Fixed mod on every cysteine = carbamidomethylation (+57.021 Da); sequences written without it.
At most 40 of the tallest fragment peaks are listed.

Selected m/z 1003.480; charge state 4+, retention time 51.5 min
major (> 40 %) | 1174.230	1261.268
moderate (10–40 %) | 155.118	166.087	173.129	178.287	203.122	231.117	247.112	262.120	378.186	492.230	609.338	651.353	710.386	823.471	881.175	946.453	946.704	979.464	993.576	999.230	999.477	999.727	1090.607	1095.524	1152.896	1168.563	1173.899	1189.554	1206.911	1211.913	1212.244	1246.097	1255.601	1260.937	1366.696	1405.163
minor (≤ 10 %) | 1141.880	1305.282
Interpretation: VMFNPGDTITSHDGWQM[+15.9949]QVEEVKEENGLLTYIGTR, weak
Neutral mass: 4009.891 Da
Peak assignments: a(2) (203.122) | b(2) (231.117) | b(3) (378.186) | b(4) (492.230) | y(5) (609.338) | y(6) (710.386) | y(7) (823.471) | y(9) (993.576) | precursor-NH3^4 (999.230) | precursor-NH3^4 M+1 (999.477) | precursor-NH3^4 M+2 (999.727) | y(31)^3 (1173.899) | y(31)^3 M+1 (1174.230) | y(32)^3 (1211.913) | y(32)^3 M+1 (1212.244) | y(33)^3 (1260.937) | y(33)^3 M+1 (1261.268)

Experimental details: Sampled organism(s): Escherichia coli. The sample: fraction: peptide SEC fraction 6. Protease: trypsin. MS/MS on Orbitrap Fusion Lumos, fragmentation by HCD.